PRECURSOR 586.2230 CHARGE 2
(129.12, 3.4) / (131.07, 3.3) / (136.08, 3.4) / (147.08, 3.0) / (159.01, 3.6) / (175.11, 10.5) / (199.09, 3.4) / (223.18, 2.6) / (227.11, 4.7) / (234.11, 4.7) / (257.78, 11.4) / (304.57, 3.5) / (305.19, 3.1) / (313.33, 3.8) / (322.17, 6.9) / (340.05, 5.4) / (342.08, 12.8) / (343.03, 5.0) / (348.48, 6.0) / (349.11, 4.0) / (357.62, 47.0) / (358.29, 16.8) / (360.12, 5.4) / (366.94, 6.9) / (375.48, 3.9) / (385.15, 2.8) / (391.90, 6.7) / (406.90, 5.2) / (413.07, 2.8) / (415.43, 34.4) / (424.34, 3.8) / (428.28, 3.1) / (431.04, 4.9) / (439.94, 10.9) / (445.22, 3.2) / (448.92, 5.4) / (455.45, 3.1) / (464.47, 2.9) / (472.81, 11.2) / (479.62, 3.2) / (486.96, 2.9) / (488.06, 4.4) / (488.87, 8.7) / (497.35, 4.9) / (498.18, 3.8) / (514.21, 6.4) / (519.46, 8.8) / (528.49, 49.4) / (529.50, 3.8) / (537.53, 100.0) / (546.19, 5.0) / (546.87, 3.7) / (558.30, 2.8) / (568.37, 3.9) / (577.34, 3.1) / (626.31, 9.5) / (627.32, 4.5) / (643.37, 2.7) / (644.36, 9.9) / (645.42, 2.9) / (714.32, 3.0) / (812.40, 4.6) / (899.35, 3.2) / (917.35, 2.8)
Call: EDDAES(ph)GGRR
Est. probability: 0.99
Lower-ranked matches: none
Modifications: phosphorylation on S6
Precursor mass error: +1.0 ppm
Share of listed intensity explained: 50%
Cleavages seen: 4 of 9
Source protein: Band 4.1-like protein 1 (Epb41l1, Q9Z2H5)
Organism: Mus musculus
Neutral mass: 1170.431 Da
Residues whose order the peaks leave open: E1-D3, E5-S6, G7-R9
Labelled peaks:
(129.12, 3.4) ? / (131.07, 3.3) ? / (136.08, 3.4) ? / (147.08, 3.0) ? / (159.01, 3.6) ? / (175.11, 10.5) y1 / (199.09, 3.4) ? / (223.18, 2.6) ? / (227.11, 4.7) b2-H2O / (234.11, 4.7) ? / (257.78, 11.4) y5-H3PO4++ / (304.57, 3.5) ? / (305.19, 3.1) ? / (313.33, 3.8) ? / (322.17, 6.9) ? / (340.05, 5.4) ? / (342.08, 12.8) b3-H2O / (343.03, 5.0) ? / (348.48, 6.0) ? / (349.11, 4.0) ? / (357.62, 47.0) y7-H3PO4++ / (358.29, 16.8) ? / (360.12, 5.4) b3 / (366.94, 6.9) ? / (375.48, 3.9) ? / (385.15, 2.8) ? / (391.90, 6.7) ? / (406.90, 5.2) ? / (413.07, 2.8) b4-H2O / (415.43, 34.4) y8-H3PO4++ / (424.34, 3.8) ? / (428.28, 3.1) y4-NH3 / (431.04, 4.9) b4 / (439.94, 10.9) ? / (445.22, 3.2) y4 / (448.92, 5.4) ? / (455.45, 3.1) ? / (464.47, 2.9) ? / (472.81, 11.2) y9-H3PO4++ / (479.62, 3.2) ? / (486.96, 2.9) ? / (488.06, 4.4) ? / (488.87, 8.7) ? / (497.35, 4.9) ? / (498.18, 3.8) ? / (514.21, 6.4) y5-H3PO4 / (519.46, 8.8) ? / (528.49, 49.4) ? / (529.50, 3.8) ? / (537.53, 100.0) precursor-H3PO4++ / (546.19, 5.0) ? / (546.87, 3.7) ? / (558.30, 2.8) ? / (568.37, 3.9) ? / (577.34, 3.1) ? / (626.31, 9.5) ? / (627.32, 4.5) ? / (643.37, 2.7) y6-H3PO4 / (644.36, 9.9) ? / (645.42, 2.9) ? / (714.32, 3.0) y7-H3PO4 / (812.40, 4.6) y7 / (899.35, 3.2) b9-H3PO4 / (917.35, 2.8) ?

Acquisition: Sampled organism(s): Mus musculus. The mass spectrometer used for acquisition was Orbitrap Fusion Lumos. Low-resolution MS/MS; allow 0.5 m/z on fragment masses.